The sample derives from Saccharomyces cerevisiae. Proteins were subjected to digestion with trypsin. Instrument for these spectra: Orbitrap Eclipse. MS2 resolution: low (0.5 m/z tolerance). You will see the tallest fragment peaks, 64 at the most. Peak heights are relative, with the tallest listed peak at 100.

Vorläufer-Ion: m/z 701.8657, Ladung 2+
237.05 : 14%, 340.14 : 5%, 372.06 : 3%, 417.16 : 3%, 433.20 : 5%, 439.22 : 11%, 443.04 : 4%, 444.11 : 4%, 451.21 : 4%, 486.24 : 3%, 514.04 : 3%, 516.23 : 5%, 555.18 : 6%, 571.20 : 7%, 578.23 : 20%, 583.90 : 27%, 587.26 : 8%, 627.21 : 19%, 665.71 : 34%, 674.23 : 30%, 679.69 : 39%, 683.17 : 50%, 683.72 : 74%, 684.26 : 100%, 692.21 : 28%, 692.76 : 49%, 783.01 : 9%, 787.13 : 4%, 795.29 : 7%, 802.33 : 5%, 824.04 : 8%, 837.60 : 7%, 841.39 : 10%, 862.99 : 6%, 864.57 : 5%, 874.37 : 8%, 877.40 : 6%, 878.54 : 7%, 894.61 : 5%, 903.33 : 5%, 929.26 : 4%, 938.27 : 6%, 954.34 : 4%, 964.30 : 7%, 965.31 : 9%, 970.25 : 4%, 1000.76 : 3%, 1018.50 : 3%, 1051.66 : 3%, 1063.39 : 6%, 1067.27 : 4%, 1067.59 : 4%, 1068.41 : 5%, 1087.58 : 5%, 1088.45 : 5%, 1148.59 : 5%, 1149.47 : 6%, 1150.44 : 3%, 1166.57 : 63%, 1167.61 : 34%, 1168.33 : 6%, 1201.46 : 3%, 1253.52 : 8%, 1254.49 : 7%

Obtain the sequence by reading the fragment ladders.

The precursor at m/z 701.8657, charge 2+, has a neutral mass of 1401.717 Da.

From the C-terminus, the y series, with water plus one proton (19.018) as its origin:
y2 237.05: +218.03 = a gap that fits A + F, or A + M(+15.99), or C + D, or M + S (order open)
y 964.30: +727.25 = a stretch of undetermined residues
y 1063.39: +99.09 = V
Between the last y ion and the whole peptide (MH+): 339.33 = a stretch of undetermined residues

b series, reading in from the N-terminus, initial value a proton (1.007):
b 340.14: +339.13 = a stretch of undetermined residues
b 439.22: +99.08 = V
b 954.34: +515.12 = a stretch of undetermined residues
b 1067.59: +113.25 = L/I
b 1166.57: +98.98 = V
b 1253.52: +86.95 = S
Remainder from the last b ion to MH+ minus water: 131.19 = M

Partial sequence: <339.13>V<515.12>LVSM. L stands for leucine or isoleucine, which have the same mass.

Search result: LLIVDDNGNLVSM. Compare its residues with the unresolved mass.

LLI accounts for the 339.13 gap (calc. 339.252).
DDNGN accounts for the 515.12 gap (calc. 515.161).
Total: 1401.717 Da calculated, 1401.717 Da from the precursor.

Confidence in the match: 99%
Assigned peaks: y2 = 237.05; y9 = 964.30; y10 = 1063.39; b3 = 340.14; b4 = 439.22; b9 = 954.34; b10 = 1067.59; b11 = 1166.57; b12 = 1253.52; b11-H2O = 1148.59; b11-NH3 = 1149.47; parent-H2O^2 = 692.76; b11-NH3 isotope = 1150.44; b11 isotope = 1167.61; b12 isotope = 1254.49